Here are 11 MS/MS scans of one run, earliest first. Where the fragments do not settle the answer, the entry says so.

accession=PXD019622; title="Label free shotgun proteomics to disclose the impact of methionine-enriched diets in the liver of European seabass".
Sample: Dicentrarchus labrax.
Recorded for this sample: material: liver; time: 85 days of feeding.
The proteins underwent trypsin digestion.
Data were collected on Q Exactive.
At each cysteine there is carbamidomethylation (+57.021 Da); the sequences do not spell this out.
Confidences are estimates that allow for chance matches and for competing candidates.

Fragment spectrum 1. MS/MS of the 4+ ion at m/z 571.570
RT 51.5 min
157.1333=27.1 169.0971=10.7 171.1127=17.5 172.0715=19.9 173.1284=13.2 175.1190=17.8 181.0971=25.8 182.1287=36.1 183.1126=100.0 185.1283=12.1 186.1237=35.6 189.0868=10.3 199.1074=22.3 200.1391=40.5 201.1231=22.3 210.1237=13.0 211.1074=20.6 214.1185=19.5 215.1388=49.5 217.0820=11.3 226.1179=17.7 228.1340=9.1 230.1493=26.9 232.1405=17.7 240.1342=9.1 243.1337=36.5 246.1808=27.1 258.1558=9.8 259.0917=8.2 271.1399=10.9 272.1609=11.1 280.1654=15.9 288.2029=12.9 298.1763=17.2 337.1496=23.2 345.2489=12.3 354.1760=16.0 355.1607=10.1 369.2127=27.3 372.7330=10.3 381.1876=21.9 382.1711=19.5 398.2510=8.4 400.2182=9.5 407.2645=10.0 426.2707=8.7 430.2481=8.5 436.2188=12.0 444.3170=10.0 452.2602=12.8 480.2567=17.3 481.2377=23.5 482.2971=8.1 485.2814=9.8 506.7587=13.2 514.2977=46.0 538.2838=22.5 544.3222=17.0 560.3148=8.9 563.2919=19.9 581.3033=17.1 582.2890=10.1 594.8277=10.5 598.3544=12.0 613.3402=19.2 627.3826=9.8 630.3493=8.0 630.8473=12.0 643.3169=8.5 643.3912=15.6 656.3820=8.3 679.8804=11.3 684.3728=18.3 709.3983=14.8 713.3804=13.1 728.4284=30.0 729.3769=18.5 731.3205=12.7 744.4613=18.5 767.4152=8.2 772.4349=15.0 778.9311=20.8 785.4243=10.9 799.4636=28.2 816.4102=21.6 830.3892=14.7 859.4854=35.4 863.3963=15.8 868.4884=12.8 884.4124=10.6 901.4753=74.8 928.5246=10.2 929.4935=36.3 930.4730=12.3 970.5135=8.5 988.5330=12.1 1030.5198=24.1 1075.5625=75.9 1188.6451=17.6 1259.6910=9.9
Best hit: unassigned
Precursor neutral mass: 2282.251 Da

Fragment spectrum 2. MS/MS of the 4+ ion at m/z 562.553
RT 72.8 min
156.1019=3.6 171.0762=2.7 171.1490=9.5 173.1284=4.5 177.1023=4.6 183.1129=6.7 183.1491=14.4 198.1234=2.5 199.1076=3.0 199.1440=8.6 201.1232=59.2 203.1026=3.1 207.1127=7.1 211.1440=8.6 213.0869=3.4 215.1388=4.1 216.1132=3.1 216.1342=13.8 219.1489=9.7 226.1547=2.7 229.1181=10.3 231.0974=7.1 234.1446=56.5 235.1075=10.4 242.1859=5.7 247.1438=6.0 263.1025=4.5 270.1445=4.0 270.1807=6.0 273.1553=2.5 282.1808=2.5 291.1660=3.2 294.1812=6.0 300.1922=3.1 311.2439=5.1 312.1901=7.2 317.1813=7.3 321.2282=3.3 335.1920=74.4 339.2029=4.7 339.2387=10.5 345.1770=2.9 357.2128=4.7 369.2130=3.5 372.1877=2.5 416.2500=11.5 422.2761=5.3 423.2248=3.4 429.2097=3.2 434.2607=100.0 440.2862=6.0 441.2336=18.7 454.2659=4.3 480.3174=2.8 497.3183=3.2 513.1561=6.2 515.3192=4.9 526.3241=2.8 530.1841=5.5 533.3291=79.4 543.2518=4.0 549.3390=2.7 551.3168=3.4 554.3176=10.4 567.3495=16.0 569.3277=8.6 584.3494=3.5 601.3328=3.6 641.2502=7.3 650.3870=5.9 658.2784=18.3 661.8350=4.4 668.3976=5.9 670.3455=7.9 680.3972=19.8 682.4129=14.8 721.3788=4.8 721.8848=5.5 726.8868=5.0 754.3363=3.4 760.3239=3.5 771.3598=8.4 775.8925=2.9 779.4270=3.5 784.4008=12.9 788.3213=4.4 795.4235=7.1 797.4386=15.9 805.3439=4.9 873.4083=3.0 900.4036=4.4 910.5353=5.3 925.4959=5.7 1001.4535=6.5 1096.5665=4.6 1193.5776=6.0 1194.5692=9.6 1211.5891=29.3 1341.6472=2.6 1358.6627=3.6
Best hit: no confident match
Precursor neutral mass: 2246.183 Da

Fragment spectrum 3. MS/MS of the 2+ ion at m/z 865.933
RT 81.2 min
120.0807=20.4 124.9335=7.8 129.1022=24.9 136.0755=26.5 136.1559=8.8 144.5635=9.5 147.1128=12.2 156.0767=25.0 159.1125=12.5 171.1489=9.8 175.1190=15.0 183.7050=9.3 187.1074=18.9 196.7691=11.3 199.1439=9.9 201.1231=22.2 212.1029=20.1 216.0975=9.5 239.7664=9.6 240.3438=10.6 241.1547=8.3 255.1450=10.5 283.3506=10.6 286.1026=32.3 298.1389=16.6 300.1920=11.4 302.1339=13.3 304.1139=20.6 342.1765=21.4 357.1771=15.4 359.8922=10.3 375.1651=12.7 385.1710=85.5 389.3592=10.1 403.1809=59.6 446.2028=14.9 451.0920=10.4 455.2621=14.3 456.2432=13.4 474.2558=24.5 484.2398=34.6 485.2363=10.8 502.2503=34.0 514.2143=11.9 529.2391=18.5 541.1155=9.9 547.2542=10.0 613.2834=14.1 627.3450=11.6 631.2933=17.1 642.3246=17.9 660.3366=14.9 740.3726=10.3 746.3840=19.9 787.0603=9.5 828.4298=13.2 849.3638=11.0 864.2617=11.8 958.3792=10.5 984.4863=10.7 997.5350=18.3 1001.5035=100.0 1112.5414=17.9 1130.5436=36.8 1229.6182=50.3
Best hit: unassigned
Precursor neutral mass: 1729.851 Da

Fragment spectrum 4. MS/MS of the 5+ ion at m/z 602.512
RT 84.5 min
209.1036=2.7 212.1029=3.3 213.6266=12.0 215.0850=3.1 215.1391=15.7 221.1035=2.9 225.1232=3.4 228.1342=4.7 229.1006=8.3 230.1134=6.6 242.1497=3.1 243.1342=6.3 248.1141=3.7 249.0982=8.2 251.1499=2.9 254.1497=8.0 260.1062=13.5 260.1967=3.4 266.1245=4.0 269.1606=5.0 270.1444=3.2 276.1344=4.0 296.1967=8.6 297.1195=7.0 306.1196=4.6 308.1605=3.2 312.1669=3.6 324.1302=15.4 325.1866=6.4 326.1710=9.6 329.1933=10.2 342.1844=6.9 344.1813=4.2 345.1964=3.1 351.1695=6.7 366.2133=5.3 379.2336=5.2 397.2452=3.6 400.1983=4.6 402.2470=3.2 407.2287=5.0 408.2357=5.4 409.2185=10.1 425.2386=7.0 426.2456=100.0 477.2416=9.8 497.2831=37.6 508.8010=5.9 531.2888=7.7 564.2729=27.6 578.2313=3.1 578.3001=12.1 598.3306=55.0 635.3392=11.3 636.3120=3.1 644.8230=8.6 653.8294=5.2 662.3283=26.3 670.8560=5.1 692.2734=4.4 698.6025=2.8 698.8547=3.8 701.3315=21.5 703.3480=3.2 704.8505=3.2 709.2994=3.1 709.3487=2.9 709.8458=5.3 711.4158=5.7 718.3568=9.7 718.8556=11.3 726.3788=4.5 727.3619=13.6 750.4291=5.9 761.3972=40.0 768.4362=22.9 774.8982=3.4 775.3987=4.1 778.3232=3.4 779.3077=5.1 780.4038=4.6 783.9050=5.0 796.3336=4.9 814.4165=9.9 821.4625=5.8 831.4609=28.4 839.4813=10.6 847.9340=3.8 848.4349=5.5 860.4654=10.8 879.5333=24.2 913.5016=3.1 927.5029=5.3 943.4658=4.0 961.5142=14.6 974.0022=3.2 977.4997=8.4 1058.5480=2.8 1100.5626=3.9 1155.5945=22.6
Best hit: unidentified
Precursor neutral mass: 3007.524 Da

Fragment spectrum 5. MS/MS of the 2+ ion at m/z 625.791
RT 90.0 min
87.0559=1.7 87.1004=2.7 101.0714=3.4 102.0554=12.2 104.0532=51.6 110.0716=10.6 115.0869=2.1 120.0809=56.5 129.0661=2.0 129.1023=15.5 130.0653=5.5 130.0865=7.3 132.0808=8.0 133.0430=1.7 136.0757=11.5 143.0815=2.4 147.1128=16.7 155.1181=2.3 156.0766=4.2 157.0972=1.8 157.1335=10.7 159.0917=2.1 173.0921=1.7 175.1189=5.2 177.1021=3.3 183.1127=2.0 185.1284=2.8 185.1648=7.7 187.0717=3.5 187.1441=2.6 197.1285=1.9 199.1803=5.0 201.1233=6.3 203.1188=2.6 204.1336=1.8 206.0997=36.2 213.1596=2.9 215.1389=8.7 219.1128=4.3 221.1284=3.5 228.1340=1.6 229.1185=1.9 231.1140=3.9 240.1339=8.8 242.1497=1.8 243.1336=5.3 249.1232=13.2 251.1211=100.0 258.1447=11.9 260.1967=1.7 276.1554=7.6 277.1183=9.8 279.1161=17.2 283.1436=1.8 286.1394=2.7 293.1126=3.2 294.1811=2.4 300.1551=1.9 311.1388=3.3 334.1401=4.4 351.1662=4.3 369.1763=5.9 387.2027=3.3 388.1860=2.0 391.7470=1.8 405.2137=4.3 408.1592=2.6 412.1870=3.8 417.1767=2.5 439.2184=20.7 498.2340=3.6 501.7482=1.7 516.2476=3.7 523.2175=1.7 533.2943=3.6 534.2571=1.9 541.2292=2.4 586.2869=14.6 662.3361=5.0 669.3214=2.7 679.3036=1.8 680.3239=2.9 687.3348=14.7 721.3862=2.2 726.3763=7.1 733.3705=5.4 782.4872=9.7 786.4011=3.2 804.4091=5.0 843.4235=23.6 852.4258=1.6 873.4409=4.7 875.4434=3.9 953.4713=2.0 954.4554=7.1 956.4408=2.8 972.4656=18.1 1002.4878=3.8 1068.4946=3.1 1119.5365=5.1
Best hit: ATTAEDESAVEK [45%]
Precursor neutral mass: 1249.567 Da
Marked peaks: y1 = 147.1128, y2 = 276.1554, y5 = 533.2943, y6 = 662.3361, b2 = 173.0921, y1-18 = 129.1023, y1-17 = 130.0865, y2-18 = 258.1447, imm E = 102.0554

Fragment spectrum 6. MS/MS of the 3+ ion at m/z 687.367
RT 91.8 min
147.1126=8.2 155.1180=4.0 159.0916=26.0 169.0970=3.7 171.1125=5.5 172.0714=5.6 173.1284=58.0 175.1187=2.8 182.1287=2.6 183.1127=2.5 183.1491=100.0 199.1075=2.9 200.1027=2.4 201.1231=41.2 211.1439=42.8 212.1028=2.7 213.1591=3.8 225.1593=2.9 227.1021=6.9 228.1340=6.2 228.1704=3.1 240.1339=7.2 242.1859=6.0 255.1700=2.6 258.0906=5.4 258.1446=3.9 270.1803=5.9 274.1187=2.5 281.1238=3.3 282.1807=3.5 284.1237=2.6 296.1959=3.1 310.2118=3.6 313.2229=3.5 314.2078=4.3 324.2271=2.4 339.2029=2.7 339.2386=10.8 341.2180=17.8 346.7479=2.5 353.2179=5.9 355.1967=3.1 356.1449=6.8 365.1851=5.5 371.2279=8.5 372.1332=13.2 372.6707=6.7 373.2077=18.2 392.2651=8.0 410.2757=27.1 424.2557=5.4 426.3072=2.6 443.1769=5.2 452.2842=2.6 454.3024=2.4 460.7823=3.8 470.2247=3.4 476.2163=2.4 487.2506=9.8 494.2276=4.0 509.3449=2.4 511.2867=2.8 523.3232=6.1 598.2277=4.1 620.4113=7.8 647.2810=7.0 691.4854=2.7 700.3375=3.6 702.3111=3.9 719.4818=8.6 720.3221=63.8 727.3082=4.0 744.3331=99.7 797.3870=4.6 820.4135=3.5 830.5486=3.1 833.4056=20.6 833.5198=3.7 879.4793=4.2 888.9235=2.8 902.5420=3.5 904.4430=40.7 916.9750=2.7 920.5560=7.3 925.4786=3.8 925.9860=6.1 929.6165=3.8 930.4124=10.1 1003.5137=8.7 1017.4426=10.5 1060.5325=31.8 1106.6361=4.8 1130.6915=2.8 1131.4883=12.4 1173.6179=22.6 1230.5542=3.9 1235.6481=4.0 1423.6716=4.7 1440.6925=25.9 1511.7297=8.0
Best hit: unidentified
Precursor neutral mass: 2059.079 Da

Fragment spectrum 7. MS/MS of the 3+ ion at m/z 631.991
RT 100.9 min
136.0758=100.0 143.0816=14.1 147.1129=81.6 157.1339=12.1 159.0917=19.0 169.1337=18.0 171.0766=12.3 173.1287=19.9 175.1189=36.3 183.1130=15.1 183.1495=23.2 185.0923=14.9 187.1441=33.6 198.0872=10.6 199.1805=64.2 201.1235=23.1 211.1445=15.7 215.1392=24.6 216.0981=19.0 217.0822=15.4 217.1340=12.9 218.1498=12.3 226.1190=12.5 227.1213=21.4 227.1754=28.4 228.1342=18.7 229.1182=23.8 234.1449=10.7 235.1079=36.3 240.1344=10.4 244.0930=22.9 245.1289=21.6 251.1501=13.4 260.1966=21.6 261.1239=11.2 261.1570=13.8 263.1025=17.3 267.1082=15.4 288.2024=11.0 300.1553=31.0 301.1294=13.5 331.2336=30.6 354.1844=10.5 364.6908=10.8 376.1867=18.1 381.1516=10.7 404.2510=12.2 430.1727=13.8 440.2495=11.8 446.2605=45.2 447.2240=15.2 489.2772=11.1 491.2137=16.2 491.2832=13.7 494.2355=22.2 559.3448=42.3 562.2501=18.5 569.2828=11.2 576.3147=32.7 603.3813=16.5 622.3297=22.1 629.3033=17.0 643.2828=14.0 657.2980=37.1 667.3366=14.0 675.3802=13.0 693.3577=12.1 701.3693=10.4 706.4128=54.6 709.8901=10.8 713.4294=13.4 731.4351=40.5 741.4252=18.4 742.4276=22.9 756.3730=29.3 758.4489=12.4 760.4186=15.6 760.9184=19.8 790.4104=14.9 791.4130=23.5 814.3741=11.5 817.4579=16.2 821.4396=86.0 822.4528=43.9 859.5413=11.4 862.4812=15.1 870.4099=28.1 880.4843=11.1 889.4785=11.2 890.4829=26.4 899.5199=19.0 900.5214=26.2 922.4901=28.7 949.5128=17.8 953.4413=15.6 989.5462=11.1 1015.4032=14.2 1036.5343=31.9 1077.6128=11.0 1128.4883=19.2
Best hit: none found
Precursor neutral mass: 1892.951 Da

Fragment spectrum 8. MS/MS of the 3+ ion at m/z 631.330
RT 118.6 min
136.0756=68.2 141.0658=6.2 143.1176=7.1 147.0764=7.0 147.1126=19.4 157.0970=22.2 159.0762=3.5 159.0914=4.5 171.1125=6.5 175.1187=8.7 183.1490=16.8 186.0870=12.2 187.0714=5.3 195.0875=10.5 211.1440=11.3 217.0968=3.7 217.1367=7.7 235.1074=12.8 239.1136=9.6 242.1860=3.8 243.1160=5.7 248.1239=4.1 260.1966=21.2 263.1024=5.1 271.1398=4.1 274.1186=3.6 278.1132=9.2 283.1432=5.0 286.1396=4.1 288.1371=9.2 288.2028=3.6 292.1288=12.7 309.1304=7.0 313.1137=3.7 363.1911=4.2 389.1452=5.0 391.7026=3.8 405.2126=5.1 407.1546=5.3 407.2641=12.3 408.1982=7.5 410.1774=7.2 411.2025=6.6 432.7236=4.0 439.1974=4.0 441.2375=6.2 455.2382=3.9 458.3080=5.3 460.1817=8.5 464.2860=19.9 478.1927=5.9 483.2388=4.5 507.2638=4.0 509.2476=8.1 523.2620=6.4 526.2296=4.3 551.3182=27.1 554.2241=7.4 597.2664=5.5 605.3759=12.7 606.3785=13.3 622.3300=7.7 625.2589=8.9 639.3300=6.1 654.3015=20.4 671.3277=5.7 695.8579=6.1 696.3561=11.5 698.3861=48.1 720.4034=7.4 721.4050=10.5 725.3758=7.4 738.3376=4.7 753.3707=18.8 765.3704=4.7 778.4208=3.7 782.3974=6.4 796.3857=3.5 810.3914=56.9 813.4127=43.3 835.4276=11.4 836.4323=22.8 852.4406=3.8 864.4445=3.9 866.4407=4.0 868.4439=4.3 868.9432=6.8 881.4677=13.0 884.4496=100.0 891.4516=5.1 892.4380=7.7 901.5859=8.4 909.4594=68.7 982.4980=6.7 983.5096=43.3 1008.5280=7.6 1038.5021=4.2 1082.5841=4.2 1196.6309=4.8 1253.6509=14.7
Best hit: unknown
Precursor neutral mass: 1890.968 Da
Some peaks fit a peptide that may have been co-isolated: GGYFDDFGIIR, 2+, precursor 630.31. Ions: y1 = 175.1187, b3 = 278.1132, y2 = 288.2028, y4 = 458.3080, y5 = 605.3759, y6 = 720.4034, y7 = 835.4276, y8 = 982.4980

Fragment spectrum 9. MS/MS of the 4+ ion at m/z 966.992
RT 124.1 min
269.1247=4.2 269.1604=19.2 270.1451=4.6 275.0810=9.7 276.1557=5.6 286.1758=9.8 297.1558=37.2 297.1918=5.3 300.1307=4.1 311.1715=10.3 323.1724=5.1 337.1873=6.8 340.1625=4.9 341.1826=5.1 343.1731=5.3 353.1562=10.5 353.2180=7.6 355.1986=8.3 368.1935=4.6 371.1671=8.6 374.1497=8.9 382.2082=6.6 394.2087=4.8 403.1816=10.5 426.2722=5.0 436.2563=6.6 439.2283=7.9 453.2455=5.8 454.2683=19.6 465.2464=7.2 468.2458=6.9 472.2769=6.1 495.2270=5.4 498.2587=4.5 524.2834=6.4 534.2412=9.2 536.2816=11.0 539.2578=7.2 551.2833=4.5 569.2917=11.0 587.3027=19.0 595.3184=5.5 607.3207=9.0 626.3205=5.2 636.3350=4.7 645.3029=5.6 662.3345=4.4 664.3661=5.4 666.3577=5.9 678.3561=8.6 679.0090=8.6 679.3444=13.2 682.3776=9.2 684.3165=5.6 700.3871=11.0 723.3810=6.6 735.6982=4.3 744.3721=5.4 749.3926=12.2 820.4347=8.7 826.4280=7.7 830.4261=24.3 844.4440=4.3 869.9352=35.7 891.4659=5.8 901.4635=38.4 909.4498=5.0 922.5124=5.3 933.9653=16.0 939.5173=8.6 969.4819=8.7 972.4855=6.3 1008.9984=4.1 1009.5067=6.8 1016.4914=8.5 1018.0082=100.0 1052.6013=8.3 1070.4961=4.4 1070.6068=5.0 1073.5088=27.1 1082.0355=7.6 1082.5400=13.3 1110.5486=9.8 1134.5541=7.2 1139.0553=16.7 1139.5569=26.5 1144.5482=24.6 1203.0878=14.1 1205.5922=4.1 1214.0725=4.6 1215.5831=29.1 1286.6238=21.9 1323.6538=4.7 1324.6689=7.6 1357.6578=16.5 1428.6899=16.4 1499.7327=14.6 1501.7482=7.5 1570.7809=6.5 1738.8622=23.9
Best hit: not identified
Precursor neutral mass: 3863.939 Da

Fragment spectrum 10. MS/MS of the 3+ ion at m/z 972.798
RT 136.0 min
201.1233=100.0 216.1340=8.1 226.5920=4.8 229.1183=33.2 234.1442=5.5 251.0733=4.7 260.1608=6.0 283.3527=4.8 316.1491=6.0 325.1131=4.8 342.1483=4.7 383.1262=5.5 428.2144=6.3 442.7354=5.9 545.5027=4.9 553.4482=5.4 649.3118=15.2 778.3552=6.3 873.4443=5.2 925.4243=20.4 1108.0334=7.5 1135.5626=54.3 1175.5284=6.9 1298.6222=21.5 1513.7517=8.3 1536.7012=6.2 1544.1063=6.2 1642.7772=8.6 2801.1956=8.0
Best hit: no reliable match
Precursor neutral mass: 2915.372 Da

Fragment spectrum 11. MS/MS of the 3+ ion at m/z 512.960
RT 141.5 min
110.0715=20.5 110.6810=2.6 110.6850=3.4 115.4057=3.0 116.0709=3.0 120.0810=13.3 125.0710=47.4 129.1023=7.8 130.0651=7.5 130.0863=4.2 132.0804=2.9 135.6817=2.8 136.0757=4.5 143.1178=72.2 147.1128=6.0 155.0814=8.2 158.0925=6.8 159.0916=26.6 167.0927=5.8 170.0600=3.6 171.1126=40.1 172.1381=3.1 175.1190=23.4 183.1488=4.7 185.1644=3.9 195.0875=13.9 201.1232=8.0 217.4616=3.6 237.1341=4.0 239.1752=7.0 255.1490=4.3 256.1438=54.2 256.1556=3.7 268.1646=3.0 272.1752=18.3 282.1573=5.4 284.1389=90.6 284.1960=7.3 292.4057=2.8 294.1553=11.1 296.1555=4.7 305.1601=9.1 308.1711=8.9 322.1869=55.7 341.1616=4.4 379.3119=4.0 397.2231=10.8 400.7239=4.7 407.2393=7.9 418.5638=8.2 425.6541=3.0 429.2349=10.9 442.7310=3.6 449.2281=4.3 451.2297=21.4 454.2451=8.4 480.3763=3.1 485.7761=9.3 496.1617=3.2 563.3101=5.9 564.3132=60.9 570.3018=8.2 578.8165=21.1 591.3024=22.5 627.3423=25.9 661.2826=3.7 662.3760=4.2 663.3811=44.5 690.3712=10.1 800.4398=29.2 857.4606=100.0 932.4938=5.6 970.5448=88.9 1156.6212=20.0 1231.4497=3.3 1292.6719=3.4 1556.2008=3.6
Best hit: unknown
Precursor neutral mass: 1535.858 Da